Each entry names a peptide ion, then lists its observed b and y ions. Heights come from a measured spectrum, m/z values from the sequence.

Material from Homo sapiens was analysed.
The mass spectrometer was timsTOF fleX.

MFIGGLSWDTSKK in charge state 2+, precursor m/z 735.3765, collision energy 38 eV
851.426 88 y7+
964.510 57 y8+
1007.466 24 b9+
1021.531 100 y9+
1078.553 86 y10+
1191.637 53 y11+

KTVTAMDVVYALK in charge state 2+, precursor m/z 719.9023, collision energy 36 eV
807.461 33 y7+
938.502 70 y8+
945.507 18 b9+
1009.539 95 y9+
1108.571 100 b10+
1110.586 41 y10+
1179.608 73 b11+
1209.655 76 y11+

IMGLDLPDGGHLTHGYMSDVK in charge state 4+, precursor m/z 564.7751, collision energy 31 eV
644.311 37 y11++
921.428 100 y17++
936.424 32 y8+
977.970 75 y18++
1037.472 49 y9+
1106.530 33 b11+

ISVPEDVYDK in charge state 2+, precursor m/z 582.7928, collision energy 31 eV
865.394 39 y7+
903.446 10 b8+
964.462 100 y8+
1018.473 9 b9+
1051.494 8 y9+

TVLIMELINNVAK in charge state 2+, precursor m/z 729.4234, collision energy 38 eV
687.375 1 b6+
771.472 1 y7+
800.459 1 b7+
900.515 40 y8+
913.543 1 b8+
1027.586 1 b9+
1031.555 100 y9+
1141.629 1 b10+
1144.639 1 y10+
1257.724 1 y11+

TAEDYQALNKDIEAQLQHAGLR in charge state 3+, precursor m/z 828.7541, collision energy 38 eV
625.288 92 b11++
708.284 67 b6+
794.463 37 y7+
853.471 79 y15++
888.989 87 y16++
892.405 29 b8+
902.442 93 b16++
922.522 62 y8+
953.019 57 y17++
993.559 55 y9+
1006.448 49 b9+
1034.550 72 y18++
1070.519 14 b19++
1122.601 100 y10+
1235.686 46 y11+
1362.654 72 b12+

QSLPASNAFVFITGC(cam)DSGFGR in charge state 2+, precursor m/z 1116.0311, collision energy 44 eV
855.341 100 y8+
916.452 22 b9+
956.389 46 y9+
1015.521 57 b10+
1216.542 93 y11+